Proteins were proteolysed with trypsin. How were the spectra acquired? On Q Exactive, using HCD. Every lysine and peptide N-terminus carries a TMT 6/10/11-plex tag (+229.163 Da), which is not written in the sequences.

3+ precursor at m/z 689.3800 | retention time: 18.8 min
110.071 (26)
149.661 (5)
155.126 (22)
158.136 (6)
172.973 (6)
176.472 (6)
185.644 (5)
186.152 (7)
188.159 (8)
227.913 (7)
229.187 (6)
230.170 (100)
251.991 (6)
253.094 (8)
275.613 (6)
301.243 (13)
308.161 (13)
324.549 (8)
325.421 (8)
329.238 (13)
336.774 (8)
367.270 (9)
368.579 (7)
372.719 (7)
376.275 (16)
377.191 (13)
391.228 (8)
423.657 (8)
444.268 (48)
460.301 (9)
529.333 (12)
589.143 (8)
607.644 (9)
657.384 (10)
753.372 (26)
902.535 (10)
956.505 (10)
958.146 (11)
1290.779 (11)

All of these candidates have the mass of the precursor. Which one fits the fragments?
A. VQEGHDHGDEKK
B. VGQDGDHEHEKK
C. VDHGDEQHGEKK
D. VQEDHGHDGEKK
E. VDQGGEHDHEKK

The peptide is VDHGDEQHGEKK (C). Count of matched b and y ions: 3 for A, 3 for B, 8 for C, 4 for D and 4 for E.

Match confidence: 99%
Peaks accounted for: 110.071 (imm(H)) | 230.170 (intact tag) | 301.243 (a1+) | 329.238 (b1+) | 367.270 (y2++) | 376.275 (y1+) | 377.191 (b5++) | 444.268 (b2+) | 460.301 (y4++) | 657.384 (y7++) | 753.372 (b5+)